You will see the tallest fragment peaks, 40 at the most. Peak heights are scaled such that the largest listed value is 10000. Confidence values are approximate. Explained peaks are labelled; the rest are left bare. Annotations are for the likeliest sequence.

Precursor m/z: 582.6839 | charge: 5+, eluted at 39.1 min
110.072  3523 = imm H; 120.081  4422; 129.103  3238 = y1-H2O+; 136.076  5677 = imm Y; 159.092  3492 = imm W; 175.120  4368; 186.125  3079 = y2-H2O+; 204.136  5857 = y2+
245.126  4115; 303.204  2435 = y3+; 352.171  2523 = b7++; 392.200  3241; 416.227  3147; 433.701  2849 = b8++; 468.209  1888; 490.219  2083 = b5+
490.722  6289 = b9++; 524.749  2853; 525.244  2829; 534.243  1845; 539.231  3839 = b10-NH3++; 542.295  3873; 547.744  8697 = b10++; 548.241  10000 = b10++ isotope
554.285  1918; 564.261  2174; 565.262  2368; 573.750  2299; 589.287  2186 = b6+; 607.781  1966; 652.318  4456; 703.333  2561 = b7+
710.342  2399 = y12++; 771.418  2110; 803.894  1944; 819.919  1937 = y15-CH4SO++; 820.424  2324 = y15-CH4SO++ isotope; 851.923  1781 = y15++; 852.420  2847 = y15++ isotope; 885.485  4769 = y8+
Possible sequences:
1) TGHGHVNYNNIPSVM[Oxidation]YSHPEVAWVGK (confidence 90%)
Error: +4.0 ppm; Explained intensity: 62%; Bonds covered: 11 of 25; Species: Saccharomyces cerevisiae; Residues whose order the peaks leave open: T1-H5, P12-V14, M15-H18, P19-W23, G25-K26

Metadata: Sample species: Saccharomyces cerevisiae. The sample: material: mitochondria; genotype: wild type; method: Orbitrap Exploris 480, DDA positive mode. Digestion enzyme: trypsin. Acquired with HCD fragmentation.